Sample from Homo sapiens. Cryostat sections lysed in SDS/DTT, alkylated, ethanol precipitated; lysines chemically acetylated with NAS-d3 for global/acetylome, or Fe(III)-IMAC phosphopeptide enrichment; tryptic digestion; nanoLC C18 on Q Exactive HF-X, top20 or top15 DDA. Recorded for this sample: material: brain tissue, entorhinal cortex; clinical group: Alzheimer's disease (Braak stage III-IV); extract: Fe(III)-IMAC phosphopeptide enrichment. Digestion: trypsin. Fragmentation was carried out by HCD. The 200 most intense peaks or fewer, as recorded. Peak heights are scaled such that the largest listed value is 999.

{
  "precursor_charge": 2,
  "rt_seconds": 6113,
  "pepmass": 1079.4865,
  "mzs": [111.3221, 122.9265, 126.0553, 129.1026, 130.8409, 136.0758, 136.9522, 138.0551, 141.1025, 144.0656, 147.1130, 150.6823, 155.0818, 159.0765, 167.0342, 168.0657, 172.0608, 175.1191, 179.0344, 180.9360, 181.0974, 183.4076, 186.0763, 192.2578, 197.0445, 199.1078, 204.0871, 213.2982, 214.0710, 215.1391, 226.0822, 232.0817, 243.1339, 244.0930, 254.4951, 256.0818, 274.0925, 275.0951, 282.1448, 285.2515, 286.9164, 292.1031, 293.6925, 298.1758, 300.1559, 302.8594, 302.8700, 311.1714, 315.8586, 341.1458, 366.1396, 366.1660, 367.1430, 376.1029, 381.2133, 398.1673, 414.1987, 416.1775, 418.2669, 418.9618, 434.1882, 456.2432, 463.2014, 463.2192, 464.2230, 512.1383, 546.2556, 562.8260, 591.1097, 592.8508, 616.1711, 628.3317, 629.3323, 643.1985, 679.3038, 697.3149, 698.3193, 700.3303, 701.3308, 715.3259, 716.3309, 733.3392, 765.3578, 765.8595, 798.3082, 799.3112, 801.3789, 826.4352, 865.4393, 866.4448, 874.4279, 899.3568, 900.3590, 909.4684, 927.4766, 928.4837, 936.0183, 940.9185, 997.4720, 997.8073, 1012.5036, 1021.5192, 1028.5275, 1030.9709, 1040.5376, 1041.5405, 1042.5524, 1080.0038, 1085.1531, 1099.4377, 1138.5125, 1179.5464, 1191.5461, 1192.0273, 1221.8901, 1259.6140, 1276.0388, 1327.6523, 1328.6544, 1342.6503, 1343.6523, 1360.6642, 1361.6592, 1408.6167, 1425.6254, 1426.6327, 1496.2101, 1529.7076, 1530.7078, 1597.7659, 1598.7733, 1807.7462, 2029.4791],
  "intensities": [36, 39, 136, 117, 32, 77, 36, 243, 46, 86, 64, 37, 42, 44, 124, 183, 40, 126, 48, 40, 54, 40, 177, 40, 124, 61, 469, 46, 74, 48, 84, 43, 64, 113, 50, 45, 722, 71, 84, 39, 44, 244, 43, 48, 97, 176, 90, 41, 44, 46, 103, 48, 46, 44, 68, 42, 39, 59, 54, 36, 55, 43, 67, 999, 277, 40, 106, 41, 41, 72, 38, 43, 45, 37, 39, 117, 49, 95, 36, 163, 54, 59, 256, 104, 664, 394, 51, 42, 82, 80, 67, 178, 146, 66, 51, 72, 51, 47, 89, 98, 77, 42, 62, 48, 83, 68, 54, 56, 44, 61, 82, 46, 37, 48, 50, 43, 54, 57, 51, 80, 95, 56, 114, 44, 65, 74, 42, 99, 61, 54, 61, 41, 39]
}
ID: SGTSTPTTPGSTAITPGT(ph)PPSY
Probability: 90%
Calculated monoisotopic mass: 2156.9515 Da; Share of listed intensity explained: 35%; Bonds covered: 6 of 21; Organism: Homo sapiens; Precursor neutral mass: 2156.958 Da
Explained peaks:
mz,ion
463.2192,y4
798.3082,y7
799.3112,y7+i
464.2230,y4+i
899.3568,y8
715.3259,b8-H2O
900.3590,y8+i
546.2556,y5-H3PO4
300.1559,int. TPT
1343.6523,b15-H2O+i
700.3303,y7-H3PO4
282.1448,int. PPS
1342.6503,b15-H2O
136.0758,immonium Y
1426.6327,y14+i
1425.6254,y14
1598.7733,b18-H3PO4+i
416.1775,b5-H2O
733.3392,b8
1327.6523,y14-H3PO4
1360.6642,b15
434.1882,b5
1597.7659,b18-H3PO4
716.3309,b8-H2O+i
1328.6544,y14-H3PO4+i
801.3789,y8-H3PO4
366.1660,y3
1259.6140,b14
414.1987,int. PGSTA
701.3308,y7-H3PO4+i